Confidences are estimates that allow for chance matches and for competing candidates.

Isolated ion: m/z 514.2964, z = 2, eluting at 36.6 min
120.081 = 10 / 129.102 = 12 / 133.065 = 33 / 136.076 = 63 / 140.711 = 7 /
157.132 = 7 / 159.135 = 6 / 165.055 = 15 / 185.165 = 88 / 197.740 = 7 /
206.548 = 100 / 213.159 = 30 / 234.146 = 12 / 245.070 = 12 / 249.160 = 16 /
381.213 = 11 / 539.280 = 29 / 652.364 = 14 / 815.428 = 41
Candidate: VLYLGTFSK
Confidence: 0.99
Chemical formula: C50H78N10O13 | Calculated mass: 1026.5750 Da | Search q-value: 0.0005 | Protein match: Aspartate aminotransferase (PF0121, Q8U4G7) | Taxon: Pyrococcus furiosus | Measured neutral mass: 1026.578 Da | Residues the ladder does not order: V1-L2, G5-T6, S8-K9
Peak annotations:
y2+ 234.146
y3+ 381.213
y5+ 539.280
y6+ 652.364
y7+ 815.428
b2+ 213.159
y1-H2O+ 129.102
a2+ 185.165
Imm-F 120.081
Imm-Y 136.076

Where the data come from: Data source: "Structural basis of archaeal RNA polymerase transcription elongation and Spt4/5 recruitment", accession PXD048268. Sample from Pyrococcus furiosus. Conditions of this sample: strain: HisOnly; material: His-tag affinity eluate from cell lysate; genotype: plasmid expressing 6xHis-tag only; treatment: pulldown bait: His-tag only (control); time: 12 hours growth; medium: half-strength SME with yeast extract, peptone, pyruvate; setting: 95 °C, anaerobic. The enzyme used for digestion was trypsin. MS instrument: Q Exactive HF.